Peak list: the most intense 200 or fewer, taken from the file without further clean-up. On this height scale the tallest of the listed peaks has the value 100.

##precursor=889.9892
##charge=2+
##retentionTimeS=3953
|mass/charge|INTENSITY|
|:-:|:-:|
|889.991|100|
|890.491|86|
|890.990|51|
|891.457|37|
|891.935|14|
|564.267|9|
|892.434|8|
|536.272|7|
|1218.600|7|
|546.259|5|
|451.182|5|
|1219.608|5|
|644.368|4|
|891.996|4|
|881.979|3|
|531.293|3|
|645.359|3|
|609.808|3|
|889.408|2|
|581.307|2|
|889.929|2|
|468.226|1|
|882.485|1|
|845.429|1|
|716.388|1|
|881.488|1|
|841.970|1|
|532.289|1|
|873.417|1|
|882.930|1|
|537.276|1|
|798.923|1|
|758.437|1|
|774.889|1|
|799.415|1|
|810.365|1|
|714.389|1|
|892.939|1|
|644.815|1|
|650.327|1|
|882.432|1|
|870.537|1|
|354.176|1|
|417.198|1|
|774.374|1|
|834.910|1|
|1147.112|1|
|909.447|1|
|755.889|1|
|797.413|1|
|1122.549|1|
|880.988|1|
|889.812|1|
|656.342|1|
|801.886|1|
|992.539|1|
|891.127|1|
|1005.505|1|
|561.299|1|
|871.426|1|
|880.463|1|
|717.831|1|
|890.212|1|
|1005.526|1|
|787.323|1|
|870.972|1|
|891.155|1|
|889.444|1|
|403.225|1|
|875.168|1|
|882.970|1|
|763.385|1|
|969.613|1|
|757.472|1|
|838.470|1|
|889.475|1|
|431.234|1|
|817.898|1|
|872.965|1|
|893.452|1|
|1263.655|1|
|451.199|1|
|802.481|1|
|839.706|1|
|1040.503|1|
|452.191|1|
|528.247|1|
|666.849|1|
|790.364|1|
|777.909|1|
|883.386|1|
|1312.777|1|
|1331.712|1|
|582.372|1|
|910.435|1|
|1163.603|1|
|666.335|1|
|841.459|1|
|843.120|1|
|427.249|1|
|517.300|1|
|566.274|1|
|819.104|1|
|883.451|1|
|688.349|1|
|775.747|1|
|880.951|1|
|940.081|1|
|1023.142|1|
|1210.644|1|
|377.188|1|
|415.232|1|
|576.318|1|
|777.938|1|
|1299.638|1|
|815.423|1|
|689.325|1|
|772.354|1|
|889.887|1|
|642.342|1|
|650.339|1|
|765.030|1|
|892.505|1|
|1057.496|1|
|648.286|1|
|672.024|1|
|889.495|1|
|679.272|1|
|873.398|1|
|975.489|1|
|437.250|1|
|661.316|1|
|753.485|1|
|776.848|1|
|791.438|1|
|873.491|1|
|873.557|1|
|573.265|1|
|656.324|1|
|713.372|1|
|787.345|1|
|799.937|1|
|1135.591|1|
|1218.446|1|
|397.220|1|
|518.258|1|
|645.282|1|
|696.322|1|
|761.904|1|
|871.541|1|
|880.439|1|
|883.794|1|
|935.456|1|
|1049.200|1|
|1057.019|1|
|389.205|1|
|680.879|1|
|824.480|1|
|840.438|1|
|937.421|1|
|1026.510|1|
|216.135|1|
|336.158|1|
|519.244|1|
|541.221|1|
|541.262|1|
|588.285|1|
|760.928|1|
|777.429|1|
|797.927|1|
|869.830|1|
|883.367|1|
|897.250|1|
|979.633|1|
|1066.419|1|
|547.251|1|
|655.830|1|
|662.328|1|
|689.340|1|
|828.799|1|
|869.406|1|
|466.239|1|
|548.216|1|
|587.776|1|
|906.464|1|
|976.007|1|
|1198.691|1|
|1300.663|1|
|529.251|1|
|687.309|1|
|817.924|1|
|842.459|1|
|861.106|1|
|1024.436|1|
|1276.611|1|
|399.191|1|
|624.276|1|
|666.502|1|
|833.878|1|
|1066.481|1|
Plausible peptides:
#1 PQQNLNDVLLLQLDR | almost certain
PTMs: none
Chemical formula: C77H131N23O25
Backbone bonds with an ion: 10 of 14
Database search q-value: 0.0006
Source protein: Azurocidin (AZU1, A0AAA9RU90)
Organism: Bos taurus
Precursor neutral mass: 1777.964 Da
Stretches of unproven order: N6-D7, L13-R15
Matched peaks:
mz,ion
354.176,b3
403.225,y3
451.199,b4-NH3
468.226,b4
531.293,y4
564.267,b5-NH3
581.307,b5
644.368,y5
777.429,y13^2
810.365,b7
841.459,y14^2
870.537,y7
871.541,y7 13C
880.988,p-H2O^2
881.488,p-NH3^2
889.991,p^2
890.491,p^2 13C
890.990,p^2 13C2
909.447,b8
969.613,y8
1005.505,b9-NH3
1135.591,b10
1198.691,y10

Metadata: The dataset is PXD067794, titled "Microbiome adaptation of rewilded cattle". The sample originates from Bos taurus. Sample details: material: feces; setting: rewilded free-ranging herd, forest and coastal foraging; extract: microbial cell protein, in-gel tryptic digest. Enzymatic digestion was performed using trypsin. Instrument = timsTOF Pro.